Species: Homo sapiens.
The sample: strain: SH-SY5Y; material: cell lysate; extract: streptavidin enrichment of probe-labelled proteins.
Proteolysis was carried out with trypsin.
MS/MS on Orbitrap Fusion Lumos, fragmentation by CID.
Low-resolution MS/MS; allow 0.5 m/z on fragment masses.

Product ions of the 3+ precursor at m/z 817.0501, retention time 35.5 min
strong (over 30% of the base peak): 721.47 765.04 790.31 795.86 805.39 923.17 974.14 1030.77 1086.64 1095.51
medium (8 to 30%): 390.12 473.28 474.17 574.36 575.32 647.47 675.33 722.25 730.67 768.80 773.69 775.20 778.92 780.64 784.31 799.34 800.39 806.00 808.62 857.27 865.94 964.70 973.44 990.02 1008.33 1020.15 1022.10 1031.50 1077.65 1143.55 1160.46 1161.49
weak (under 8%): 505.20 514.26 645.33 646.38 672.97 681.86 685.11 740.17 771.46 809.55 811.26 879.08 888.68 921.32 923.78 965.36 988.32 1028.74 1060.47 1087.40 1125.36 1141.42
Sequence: M[Oxidation]LENTDNSSPSTEHSQGLEK[TMT6plex]
P(correct): 99%
Calculated mass: 2448.1278 Da
Protein match: Zinc finger CCCH-type antiviral protein 1-like (ZC3HAV1L, Q96H79)
Neutral mass: 2448.128 Da
Peaks accounted for: 390.12 -> b3, 514.26 -> y7^2+, 647.47 -> b12^2+, 672.97 -> y10^2+, 675.33 -> y4, 721.47 -> y11^2+, 730.67 -> y18^3+, 765.04 -> y12^2+, 771.46 -> b14-18^2+, 780.64 -> b14^2+, 808.62 -> y13^2+, 811.26 -> prec-18^3+, 921.32 -> b8, 923.17 -> y15^2+, 1008.33 -> b9, 1030.77 -> y17^2+, 1095.51 -> y18^2+